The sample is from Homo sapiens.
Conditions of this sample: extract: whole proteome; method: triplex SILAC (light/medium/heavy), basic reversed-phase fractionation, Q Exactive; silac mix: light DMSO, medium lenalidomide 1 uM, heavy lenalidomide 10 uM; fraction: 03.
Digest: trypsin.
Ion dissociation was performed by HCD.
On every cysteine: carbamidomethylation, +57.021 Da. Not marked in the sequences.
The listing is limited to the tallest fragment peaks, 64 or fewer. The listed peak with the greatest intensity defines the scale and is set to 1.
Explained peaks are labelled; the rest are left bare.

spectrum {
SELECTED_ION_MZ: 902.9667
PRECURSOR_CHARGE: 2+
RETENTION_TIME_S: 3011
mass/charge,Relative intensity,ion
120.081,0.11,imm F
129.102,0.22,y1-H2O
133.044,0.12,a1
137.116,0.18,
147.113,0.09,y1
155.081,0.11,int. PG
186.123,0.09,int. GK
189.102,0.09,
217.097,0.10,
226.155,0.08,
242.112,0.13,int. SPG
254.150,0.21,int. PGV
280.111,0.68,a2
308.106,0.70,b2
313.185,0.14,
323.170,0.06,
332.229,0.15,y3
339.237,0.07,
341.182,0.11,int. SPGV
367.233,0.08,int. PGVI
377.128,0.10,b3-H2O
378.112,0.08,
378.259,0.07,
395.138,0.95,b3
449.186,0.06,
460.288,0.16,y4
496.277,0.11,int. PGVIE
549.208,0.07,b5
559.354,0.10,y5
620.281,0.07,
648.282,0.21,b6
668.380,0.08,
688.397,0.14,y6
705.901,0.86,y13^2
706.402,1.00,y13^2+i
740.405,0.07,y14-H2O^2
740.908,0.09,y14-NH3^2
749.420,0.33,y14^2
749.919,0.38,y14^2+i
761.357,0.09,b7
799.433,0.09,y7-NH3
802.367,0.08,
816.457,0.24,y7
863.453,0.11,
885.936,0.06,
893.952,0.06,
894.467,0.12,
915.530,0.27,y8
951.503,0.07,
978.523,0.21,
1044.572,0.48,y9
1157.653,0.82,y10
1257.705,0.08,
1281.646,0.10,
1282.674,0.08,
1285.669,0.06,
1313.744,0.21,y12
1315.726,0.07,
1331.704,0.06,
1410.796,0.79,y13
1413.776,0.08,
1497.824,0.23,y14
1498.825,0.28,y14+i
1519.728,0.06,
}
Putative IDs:
1. CFSPGVIEVQEVQGKK (0.99)
PTMs: only the fixed ones
Molecular formula: C79H129N21O25S
Calculated mass: 1803.9189 Da
Error: -0.0 ppm
Protein match: DNA-directed RNA polymerases I and III subunit RPAC1 (POLR1C, O15160)
Species: Homo sapiens
Neutral mass: 1803.919 Da